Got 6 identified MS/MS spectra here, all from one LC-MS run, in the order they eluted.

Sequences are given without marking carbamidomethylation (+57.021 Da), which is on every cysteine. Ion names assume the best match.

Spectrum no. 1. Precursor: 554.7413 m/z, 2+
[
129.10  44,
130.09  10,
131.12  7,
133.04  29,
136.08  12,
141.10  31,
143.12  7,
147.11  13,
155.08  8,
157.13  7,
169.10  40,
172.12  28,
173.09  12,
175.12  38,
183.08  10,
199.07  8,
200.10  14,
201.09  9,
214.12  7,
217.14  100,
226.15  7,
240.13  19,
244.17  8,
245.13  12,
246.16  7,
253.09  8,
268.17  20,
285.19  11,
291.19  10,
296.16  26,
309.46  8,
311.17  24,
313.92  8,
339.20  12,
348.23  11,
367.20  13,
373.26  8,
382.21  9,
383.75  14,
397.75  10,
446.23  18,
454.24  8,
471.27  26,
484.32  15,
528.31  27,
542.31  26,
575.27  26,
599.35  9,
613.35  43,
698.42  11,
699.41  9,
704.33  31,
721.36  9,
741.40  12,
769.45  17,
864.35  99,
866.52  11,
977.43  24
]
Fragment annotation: y_1 +R = 175.12 | y_4 +AAE = 446.23 | y_5 +E = 575.27 | y_6 +E = 704.33 | y_7 +C = 864.35 | y_8 +L = 977.43 | b_2 +ML = 245.13 | a_2 = 217.14 | imm C(cam) = 133.04
Peptide call: MLCEEAAER
ID confidence: secure, 99%
Could also be: none in contention
Explained intensity: 34%
Cleavages seen: 6 of 8
Neutral mass: 1107.468 Da

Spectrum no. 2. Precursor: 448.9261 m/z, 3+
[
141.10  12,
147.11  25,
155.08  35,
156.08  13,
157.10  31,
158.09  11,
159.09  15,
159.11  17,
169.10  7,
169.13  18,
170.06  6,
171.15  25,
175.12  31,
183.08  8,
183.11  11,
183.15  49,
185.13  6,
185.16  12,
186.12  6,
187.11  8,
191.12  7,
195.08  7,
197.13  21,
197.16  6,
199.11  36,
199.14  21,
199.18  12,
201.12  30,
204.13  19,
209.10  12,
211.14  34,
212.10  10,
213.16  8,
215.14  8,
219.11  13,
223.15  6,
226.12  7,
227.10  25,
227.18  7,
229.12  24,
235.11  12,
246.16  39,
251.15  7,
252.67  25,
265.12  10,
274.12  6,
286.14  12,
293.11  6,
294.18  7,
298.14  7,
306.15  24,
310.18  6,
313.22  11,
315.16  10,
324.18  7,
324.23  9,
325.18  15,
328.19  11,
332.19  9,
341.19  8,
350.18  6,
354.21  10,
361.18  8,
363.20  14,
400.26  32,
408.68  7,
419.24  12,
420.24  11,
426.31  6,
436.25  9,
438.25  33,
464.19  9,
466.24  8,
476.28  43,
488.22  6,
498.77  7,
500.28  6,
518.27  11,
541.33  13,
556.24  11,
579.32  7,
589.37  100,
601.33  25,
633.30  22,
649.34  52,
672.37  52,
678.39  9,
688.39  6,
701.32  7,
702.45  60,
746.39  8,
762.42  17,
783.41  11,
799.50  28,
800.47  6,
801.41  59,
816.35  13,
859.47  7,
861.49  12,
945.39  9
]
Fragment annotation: y_1 +K = 147.11 | y_2 +G = 204.13 | y_3 +H = 341.19 | y_4 +P = 438.25 | y_6 +PN = 649.34 | y_6^2 = 325.18 | y_7 +L = 762.42 | y_8 +V = 861.49 | b_2 +GV = 157.10 | b_3 +E = 286.14 | y_2-H2O = 186.12 | y_2-NH3 = 187.11 | y_4-H2O = 420.24
Peptide call: GVEVVVLPNPHGK
ID confidence: probable, 90%
Could also be: none in contention
Explained intensity: 15%
Cleavages seen: 9 of 12
Neutral mass: 1343.756 Da
Probable second peptide in the scan: VPIILTSR (2+, m/z 449.79): y_1 = 175.12 | b_2 = 197.13 | y_3 = 363.20 | y_4 = 476.28 | y_5 = 589.37 | y_6 = 702.45 | y_7 = 799.50

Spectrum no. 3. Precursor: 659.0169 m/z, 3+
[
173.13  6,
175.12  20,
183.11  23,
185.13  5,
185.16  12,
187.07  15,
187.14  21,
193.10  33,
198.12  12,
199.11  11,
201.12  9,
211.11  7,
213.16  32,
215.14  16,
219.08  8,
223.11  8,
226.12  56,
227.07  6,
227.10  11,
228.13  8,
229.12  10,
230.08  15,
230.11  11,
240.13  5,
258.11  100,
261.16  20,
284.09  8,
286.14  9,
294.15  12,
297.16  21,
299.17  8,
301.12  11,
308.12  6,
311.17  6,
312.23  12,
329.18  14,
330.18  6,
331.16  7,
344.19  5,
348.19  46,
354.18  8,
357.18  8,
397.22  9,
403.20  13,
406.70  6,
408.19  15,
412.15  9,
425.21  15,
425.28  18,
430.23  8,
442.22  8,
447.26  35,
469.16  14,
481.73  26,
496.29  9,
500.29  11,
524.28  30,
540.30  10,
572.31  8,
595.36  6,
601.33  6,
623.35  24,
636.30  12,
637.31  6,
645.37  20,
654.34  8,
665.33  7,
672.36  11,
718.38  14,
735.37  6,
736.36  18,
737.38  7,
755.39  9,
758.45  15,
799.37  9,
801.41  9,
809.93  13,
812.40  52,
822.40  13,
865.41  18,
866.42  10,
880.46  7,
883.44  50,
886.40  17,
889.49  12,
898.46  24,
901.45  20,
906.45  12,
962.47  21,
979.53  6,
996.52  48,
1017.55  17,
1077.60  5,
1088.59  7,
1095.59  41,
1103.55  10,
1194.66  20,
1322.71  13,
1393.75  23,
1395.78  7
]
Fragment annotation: y_1 +R = 175.12 | y_4 +DHL = 540.30 | y_5 +N = 654.34 | y_6 +T = 755.39 | y_7 +G = 812.40 | y_7^2 = 406.70 | y_8 +A = 883.44 | y_8^2 = 442.22 | y_9 +L = 996.52 | y_10 +V = 1095.59 | y_11 +V = 1194.66 | y_13 +GA = 1322.71 | y_14 +A = 1393.75 | y_16^2 +PQ = 809.93 | b_3 +AGE = 258.11 | b_4 +V = 357.18 | b_10 = 880.46 | b_11 +V = 979.53 | y_5-NH3 = 637.31 | y_6-H2O = 737.38 | y_8-NH3 = 866.42 | y_16-NH3^2 = 801.41 | b_7-NH3 = 636.30 | a_3 = 230.11 | a_4 = 329.18 | internal GAV = 228.13 | internal GEV = 286.14 | internal PQA = 297.16 | internal AGAV = 299.17 | internal PQAG = 354.18 | internal PQAGA = 425.21 | internal PQAGAV = 524.28
Peptide call: AGEVPQAGAVVLAGTNDHLR
ID confidence: secure, 99%
Could also be: none in contention
Explained intensity: 39%
Cleavages seen: 13 of 19
Neutral mass: 1974.029 Da
Probable second peptide in the scan: NDAGAMLGLGVGSR (2+, m/z 659.33): b_2 = 230.08 | b_3 = 301.12 | y_7 = 645.37 | y_8 = 758.45 | y_11 = 1017.55 | y_12 = 1088.59

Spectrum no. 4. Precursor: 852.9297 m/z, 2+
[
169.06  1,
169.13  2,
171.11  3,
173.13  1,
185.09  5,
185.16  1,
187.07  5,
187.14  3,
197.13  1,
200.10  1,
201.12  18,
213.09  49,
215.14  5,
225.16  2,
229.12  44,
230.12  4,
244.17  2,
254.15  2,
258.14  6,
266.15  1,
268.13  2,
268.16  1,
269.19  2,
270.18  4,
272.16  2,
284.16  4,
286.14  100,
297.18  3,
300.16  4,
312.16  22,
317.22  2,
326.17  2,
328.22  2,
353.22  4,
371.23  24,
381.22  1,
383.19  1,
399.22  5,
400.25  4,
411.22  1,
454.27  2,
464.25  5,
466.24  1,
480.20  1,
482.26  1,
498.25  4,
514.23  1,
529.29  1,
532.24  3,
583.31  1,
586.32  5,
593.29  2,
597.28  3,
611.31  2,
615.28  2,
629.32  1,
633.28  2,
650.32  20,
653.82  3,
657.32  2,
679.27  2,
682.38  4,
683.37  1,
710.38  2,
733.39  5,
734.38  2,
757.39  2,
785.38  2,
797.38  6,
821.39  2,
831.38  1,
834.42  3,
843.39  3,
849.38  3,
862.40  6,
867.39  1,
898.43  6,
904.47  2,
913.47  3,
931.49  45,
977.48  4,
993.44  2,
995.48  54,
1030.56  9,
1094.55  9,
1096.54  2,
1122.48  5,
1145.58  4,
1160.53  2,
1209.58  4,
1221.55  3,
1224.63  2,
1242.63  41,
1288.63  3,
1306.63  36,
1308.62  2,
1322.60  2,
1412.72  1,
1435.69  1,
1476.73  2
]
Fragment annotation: y_3 +GLK = 317.22 | y_4 +M[Oxidation] = 464.25 | y_5 +E = 593.29 | y_6 +G = 650.32 | y_7 +F = 797.38 | y_8 +T = 898.43 | y_9 +P = 995.48 | y_9^2 = 498.25 | y_10 +V = 1094.55 | y_11 +D = 1209.58 | y_12 +P = 1306.63 | y_12^2 = 653.82 | y_14 +GL = 1476.73 | b_2 +VE = 229.12 | b_3 +G = 286.14 | b_4 +L = 399.22 | b_6 +PD = 611.31 | b_7 +V = 710.38 | y_4-CH4SO = 400.25 | y_5-CH4SO = 529.29 | y_6-CH4SO = 586.32 | y_6-NH3 = 633.28 | y_7-CH4SO = 733.39 | y_9-CH4SO = 931.49 | y_9-H2O = 977.48 | y_10-CH4SO = 1030.56 | y_11-CH4SO = 1145.58 | y_12-CH4SO = 1242.63 | y_12-H2O = 1288.63 | b_3-H2O = 268.13 | b_4-H2O = 381.22 | a_2 = 201.12 | a_3 = 258.14 | a_4 = 371.23 | a_6 = 583.31 | internal EG-H2O = 169.06 | internal VP-CO = 169.13 | internal GL = 171.11 | internal PD-CO = 185.09 | internal EG = 187.07 | internal VP = 197.13 | internal PD = 213.09 | internal GLP = 268.16 | internal EGL = 300.16 | internal PDV = 312.16 | internal LPD = 326.17 | internal GLPD = 383.19 | internal PTFGE = 532.24 | internal PDVPTF = 657.32 | internal PTFGEM[Oxidation] = 679.27
Peptide call: VEGLPDVPTFGEM[Oxidation]GLK
ID confidence: secure, 99%
Could also be: none in contention
Explained intensity: 83%
Cleavages seen: 12 of 15
Neutral mass: 1703.845 Da

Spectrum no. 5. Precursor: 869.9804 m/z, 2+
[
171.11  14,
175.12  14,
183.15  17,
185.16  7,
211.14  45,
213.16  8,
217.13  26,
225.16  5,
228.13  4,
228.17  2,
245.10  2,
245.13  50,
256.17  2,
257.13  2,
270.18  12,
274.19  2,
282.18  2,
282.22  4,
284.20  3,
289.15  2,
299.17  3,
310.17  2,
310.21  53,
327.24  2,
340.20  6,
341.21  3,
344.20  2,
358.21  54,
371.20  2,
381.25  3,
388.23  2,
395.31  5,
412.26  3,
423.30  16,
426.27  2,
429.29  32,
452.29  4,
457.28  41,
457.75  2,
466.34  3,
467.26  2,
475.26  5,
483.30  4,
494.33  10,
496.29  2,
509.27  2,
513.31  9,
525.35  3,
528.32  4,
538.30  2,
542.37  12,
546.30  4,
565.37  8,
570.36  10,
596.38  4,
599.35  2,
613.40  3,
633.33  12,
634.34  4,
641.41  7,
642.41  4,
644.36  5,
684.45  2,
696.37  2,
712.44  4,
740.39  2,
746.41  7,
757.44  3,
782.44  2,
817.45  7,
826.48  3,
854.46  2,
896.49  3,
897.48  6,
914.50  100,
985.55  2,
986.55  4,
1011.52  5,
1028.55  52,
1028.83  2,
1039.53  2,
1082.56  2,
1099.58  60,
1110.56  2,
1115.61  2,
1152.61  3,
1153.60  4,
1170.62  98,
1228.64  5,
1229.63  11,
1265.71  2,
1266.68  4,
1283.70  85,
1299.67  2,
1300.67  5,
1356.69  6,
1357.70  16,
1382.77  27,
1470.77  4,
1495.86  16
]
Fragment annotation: y_1 +R = 175.12 | y_5 = 513.31 | y_6 +M = 644.36 | y_7 +L = 757.44 | y_9 +DL = 985.55 | y_12 +GGE = 1228.64 | y_13 +A = 1299.67 | y_14 +G = 1356.69 | b_2 +VA = 171.11 | b_3 +V = 270.18 | y_5-NH3 = 496.29 | y_11-H2O = 1153.60
Peptide call: VAVIGAGGEDLLMPVAAR
ID confidence: probable, 90%
Could also be: none in contention
Explained intensity: 7%
Cleavages seen: 10 of 17
Neutral mass: 1737.946 Da

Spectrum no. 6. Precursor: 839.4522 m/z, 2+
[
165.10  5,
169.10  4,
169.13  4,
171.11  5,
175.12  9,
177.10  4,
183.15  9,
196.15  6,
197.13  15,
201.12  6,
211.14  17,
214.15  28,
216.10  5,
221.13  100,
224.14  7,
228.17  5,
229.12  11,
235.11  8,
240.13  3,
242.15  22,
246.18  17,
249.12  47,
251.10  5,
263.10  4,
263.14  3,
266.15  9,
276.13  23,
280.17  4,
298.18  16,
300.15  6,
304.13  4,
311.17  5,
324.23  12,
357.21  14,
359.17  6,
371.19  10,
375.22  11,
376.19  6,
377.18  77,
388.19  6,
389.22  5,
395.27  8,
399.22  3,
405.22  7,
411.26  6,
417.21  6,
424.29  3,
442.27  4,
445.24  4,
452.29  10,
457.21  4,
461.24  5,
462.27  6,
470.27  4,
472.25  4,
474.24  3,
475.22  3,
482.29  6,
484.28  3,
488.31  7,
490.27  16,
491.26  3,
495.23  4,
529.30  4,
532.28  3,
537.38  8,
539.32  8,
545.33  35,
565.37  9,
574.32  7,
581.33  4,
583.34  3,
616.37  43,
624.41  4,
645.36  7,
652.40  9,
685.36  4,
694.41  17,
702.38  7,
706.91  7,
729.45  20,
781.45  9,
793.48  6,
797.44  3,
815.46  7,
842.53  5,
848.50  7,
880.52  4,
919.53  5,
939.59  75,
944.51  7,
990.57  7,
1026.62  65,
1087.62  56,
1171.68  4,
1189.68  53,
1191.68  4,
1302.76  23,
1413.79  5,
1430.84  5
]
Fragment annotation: y_1 +R = 175.12 | y_7 = 848.50 | y_8 +A = 919.53 | y_9 +A = 990.57 | y_10 +P = 1087.62 | b_2 +ID = 229.12 | b_3 +F = 376.19 | a_2 = 201.12
Peptide call: IDFSQPAAAVYNLIR
ID confidence: probable, 90%
Could also be: none in contention
Explained intensity: 9%
Cleavages seen: 7 of 14
Neutral mass: 1676.890 Da
Probable second peptide in the scan: TFQLYSPLIAGIEVK (2+, m/z 839.98): y_2 = 246.18 | b_2 = 249.12 | y_3 = 375.22 | b_3 = 377.18 | y_4 = 488.31 | b_4 = 490.27 | y_5 = 545.33 | y_6 = 616.37 | y_7 = 729.45 | y_8 = 842.53 | y_9 = 939.59 | y_10 = 1026.62 | y_11 = 1189.68 | y_12 = 1302.76

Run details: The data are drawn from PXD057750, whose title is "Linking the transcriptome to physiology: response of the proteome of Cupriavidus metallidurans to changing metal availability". Biological source: Cupriavidus metallidurans CH34. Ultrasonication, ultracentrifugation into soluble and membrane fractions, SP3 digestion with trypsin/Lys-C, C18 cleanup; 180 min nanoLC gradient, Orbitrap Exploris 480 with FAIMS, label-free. The digest was prepared with trypsin. Spectra were acquired by HCD fragmentation; the instrument was Orbitrap Exploris 480.